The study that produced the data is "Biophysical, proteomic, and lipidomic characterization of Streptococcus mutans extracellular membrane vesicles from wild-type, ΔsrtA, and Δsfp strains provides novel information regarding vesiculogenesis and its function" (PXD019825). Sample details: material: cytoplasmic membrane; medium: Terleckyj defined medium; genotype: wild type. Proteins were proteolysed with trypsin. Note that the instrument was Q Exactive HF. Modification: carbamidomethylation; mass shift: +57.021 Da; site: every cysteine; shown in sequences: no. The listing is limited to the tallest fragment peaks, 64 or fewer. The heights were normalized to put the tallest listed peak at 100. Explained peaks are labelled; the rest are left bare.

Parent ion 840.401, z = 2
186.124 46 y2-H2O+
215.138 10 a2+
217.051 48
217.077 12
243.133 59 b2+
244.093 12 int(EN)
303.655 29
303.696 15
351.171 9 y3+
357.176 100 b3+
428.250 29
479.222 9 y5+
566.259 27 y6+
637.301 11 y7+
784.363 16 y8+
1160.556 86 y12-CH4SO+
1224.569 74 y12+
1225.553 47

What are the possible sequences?
LENVPDEVFASGAM(ox)GK
Confidence: very strong

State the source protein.
PTS system sucrose-specific EIIBCA component (bglP, Q9KJ80), residues 509 to 524; number of other genes with the same peptide: 1.

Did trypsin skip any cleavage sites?
No site was missed.

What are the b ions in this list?
b2 and b3.

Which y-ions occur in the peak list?
y3, y5, y6, y7, y8 and y12.